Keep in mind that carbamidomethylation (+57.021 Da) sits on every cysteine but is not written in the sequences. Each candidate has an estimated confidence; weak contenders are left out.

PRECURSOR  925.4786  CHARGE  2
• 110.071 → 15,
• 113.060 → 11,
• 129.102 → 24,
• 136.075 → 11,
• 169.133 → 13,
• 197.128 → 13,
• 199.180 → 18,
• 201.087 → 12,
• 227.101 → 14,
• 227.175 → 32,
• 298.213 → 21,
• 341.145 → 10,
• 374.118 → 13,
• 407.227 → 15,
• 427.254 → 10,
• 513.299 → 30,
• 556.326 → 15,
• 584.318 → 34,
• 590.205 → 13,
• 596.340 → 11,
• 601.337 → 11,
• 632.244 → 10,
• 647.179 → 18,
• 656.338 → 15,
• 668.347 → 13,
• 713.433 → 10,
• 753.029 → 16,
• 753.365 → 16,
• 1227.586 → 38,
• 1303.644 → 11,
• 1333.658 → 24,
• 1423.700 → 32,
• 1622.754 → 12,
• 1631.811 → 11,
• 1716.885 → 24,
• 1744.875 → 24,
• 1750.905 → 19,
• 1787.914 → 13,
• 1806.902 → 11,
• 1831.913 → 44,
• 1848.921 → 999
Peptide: LLAEPVPGIKAEPDESNA
Certainty: probable, 90%
Competing matches: none close
Elemental formula: C81H132N20O29
Calculated monoisotopic mass: 1848.9469 Da
Precursor error: -2.3 ppm
Bonds covered: 5 of 17
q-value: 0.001
Protein: Ubiquitin-conjugating enzyme E2 N (Ube2n, P61089)
Organism: Mus musculus
Precursor neutral mass: 1848.943 Da
Residues the ladder does not order: P5-V6, P7-E12, P13-A18
Fragment annotation: 1227.586 (y12), 227.175 (b2), 1423.700 (y14), 298.213 (b3), 199.180 (a2), 601.337 (b12-17(2+)), 632.244 (y6), 427.254 (b4)

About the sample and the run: Species sampled: Mus musculus. The peptides went into the measurement without being digested by a protease. Instrument for these spectra: Q Exactive.